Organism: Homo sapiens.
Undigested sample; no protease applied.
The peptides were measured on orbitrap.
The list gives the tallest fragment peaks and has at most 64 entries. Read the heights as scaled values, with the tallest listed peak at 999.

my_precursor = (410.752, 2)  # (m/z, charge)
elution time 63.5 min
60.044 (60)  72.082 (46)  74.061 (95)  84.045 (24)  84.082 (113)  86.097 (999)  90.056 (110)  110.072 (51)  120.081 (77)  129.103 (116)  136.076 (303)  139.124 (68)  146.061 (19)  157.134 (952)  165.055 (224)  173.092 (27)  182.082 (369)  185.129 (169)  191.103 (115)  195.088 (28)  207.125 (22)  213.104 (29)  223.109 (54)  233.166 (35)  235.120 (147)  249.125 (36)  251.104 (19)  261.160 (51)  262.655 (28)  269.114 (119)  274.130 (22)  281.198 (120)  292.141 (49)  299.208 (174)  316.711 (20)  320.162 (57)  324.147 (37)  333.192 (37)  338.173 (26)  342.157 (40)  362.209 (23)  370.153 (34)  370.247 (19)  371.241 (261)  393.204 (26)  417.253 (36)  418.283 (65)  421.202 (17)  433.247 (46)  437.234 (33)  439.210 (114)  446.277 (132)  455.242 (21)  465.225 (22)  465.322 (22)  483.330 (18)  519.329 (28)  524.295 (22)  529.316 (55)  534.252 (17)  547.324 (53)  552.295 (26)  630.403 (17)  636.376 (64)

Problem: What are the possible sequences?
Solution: ALGKIFTA, probability 99%

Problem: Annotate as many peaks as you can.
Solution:
- 90.056: y1+ +A
- 191.103: y2+ +T
- 338.173: y3+ +F
- 636.376: y6+ +GKI
- 185.129: b2+ +AL
- 370.247: b4+ +GK
- 483.330: b5+ +I
- 630.403: b6+ +F
- 173.092: y2-H2O+
- 320.162: y3-H2O+
- 433.247: y4-H2O+
- 465.322: b5-H2O+
- 233.166: b5-H2O++
- 157.134: a2+
- 249.125: internal FT
- 261.160: internal IF
- 299.208: internal LGK
- 362.209: internal IFT
- 446.277: internal GKIF
- 74.061: imm. T
- 84.082: imm. K-NH3
- 86.097: imm. L/I
- 120.081: imm. F